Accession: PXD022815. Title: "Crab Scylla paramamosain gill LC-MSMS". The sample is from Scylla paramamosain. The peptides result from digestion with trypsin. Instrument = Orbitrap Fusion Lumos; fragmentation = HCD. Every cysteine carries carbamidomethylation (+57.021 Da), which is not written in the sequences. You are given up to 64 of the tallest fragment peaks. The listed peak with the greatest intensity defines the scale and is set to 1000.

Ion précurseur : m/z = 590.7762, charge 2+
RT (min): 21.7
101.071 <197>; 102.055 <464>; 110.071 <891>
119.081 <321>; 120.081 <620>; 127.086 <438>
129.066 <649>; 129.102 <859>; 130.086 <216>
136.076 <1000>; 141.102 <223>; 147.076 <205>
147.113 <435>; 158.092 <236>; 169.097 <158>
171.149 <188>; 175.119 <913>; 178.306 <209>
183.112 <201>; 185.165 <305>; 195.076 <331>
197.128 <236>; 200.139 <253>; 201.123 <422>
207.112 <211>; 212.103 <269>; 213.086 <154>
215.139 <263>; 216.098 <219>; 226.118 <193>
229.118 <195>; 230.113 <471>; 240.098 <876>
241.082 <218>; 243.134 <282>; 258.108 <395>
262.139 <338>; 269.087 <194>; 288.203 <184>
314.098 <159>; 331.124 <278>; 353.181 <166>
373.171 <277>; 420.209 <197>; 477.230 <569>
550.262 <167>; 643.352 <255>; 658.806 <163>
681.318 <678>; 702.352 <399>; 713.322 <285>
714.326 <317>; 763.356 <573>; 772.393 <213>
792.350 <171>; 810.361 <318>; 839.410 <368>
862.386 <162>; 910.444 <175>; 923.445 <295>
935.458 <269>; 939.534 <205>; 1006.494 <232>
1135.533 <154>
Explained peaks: 147.113 y1 +K; 262.139 y2 +D; 477.230 y4 +SQ; 681.318 y6 +GF; 810.361 y7 +E; 923.445 y8 +L; 258.108 b2 +EQ; 129.102 y1-H2O; 130.086 y1-NH3; 373.171 y3-NH3; 792.350 y7-H2O; 240.098 b2-H2O; 241.082 b2-NH3; 353.181 b3-H2O; 102.055 a1; 230.113 a2; 331.124 int SQD; 101.071 immonium Q; 120.081 immonium F
First choice: EQLEGFSQDK
Confidence: 0.99
Mods: none; Formula: C50H77N13O20; Mass error: -2.5 ppm; Matched intensity: 37%; Bonds covered: 6 of 9; Neutral mass: 1179.538 Da; Stretches of unproven order: E1-Q2, G5-F6, S7-Q8